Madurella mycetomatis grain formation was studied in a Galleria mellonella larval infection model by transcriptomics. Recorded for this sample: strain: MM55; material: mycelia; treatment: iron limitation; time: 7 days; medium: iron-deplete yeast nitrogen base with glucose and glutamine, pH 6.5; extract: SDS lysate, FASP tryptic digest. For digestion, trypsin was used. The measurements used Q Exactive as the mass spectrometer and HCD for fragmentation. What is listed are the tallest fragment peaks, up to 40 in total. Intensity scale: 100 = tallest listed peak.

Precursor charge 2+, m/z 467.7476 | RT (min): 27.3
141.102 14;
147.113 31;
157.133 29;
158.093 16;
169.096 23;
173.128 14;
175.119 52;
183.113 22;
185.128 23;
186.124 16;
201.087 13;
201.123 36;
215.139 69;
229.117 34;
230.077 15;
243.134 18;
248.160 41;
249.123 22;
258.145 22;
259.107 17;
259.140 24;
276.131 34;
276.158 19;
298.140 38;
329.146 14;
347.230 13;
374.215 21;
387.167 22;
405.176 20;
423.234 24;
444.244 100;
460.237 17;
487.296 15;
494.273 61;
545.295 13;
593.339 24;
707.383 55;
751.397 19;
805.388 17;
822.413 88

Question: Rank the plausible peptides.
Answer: LEFTPAEK (prob. 98%)

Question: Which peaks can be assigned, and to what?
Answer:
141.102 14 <?>;
147.113 31 <y1>;
157.133 29 <?>;
158.093 16 <?>;
169.096 23 <?>;
173.128 14 <?>;
175.119 52 <?>;
183.113 22 <?>;
185.128 23 <?>;
186.124 16 <?>;
201.087 13 <?>;
201.123 36 <?>;
215.139 69 <a2>;
229.117 34 <?>;
230.077 15 <?>;
243.134 18 <b2>;
248.160 41 <?>;
249.123 22 <?>;
258.145 22 <y2-18>;
259.107 17 <?>;
259.140 24 <?>;
276.131 34 <?>;
276.158 19 <y2>;
298.140 38 <int. PAE>;
329.146 14 <?>;
347.230 13 <?>;
374.215 21 <?>;
387.167 22 <?>;
405.176 20 <?>;
423.234 24 <?>;
444.244 100 <y4>;
460.237 17 <?>;
487.296 15 <?>;
494.273 61 <?>;
545.295 13 <y5>;
593.339 24 <?>;
707.383 55 <?>;
751.397 19 <?>;
805.388 17 <?>;
822.413 88 <?>

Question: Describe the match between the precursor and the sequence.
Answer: The mass error is -0.1 ppm, as the calculated m/z is 467.7477.